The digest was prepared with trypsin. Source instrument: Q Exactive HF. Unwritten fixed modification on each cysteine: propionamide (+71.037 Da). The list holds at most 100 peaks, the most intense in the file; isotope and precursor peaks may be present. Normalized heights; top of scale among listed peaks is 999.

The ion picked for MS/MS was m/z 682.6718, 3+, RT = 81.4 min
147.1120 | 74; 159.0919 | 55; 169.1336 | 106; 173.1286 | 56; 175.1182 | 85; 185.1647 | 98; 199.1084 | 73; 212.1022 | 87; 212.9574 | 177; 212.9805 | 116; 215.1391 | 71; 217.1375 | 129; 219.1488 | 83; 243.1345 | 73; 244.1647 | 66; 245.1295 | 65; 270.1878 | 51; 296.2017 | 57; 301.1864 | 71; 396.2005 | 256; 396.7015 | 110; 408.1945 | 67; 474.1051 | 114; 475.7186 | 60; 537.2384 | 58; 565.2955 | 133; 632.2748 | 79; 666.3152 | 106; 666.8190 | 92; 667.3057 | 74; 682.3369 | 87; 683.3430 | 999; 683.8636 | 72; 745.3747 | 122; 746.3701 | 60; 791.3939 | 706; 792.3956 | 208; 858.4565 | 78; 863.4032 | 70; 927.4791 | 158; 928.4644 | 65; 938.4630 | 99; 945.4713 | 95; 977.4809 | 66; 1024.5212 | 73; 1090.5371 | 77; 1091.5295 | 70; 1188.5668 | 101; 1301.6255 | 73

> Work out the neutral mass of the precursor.
Using (m/z − 1.00728) × 3, the mass is 2044.994 Da.

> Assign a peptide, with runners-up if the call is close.
IMYSHLISYFPEYTGPK [99%]

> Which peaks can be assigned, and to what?
147.11: y(1)
217.14: a(2)
244.16: y(2)
245.13: b(2)
301.19: y(3)
396.20: y(7)^2+
396.70: y(7)^2+ 13C
408.19: b(3)
565.30: y(5)
632.27: b(5)
745.37: b(6)
791.39: y(7)
792.40: y(7) 13C
858.46: b(7)
927.48: b(8)-H2O
938.46: y(8)
945.47: b(8)
1090.54: b(9)-H2O
1188.57: y(10)
1301.63: y(11)

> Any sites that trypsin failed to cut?
It has none.

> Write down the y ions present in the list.
y1, y2, y3, y5, y7, y8, y10 and y11.